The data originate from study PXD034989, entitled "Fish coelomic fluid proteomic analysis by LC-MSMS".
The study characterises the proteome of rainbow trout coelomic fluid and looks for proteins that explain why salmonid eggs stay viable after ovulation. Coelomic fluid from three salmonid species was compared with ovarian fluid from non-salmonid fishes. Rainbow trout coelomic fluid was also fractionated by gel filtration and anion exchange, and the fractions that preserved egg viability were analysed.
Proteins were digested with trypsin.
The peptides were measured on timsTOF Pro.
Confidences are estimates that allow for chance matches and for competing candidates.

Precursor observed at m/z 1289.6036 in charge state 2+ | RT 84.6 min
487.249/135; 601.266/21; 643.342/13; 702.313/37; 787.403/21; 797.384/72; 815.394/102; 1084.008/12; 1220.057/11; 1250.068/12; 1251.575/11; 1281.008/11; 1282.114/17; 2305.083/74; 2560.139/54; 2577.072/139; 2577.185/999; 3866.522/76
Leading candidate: AAMPTETIPALTDNMFC[+57.0215]AGVPEGGK
Assignment confidence: 0.90
Mods: carbamidomethylation on C17
Calculated monoisotopic mass: 2577.1913 Da
Explained intensity: 26%
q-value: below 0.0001
Neutral mass: 2577.193 Da
Fragment annotation: 487.249 is y5; 815.394 is b8; 2305.083 is y22; 797.384 is b8-H2O; 702.313 is b7; 601.266 is b6; 787.403 is a8; 643.342 is y7